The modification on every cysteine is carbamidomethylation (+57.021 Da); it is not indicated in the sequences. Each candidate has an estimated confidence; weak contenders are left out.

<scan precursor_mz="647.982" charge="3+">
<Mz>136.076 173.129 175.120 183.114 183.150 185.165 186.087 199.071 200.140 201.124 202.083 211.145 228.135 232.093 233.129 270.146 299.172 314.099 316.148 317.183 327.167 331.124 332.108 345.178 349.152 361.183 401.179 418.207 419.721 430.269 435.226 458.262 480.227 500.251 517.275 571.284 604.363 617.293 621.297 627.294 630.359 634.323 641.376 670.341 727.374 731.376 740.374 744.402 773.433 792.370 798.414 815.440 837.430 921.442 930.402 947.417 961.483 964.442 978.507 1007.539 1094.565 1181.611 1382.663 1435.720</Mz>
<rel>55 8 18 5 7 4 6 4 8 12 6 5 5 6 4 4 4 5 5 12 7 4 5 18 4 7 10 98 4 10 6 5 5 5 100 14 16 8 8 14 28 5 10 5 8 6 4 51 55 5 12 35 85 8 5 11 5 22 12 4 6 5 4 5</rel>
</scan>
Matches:
* LSDFK(+43.01)SNEYANLVGGER - probable
Mods: carbamylation on K5; Elemental formula: C83H128N24O30; Matched intensity: 60%; Backbone bonds with an ion: 11 of 16; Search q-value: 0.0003; Neutral mass: 1940.924 Da
Peaks accounted for: 136.076 imm(Y) | 173.129 a2 | 175.120 y1 | 183.114 b2-H2O | 186.087 int. AN | 200.140 int. NL-CO | 201.124 b2 | 202.083 int. SN | 228.135 int. NL | 299.172 int. ANL | 316.148 b3 | 331.124 int. SNE | 349.152 int. YAN | 361.183 y3 | 401.179 y4-NH3 | 418.207 y4 | 500.251 y5-NH3 | 517.275 y5 | 617.293 b5-NH3 | 630.359 y6 | 634.323 b5 | 727.374 y7-NH3 | 744.402 y7 | 798.414 y8-NH3 | 815.440 y8 | 947.417 b8-NH3 | 961.483 y9-NH3 | 964.442 b8 | 978.507 y9

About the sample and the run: The analysed material came from Enterobacter cloacae. The enzyme used for digestion was trypsin. Which instrument? Q Exactive Plus. Fragment m/z values are singly charged equivalents where a charge could be assigned, and as recorded otherwise.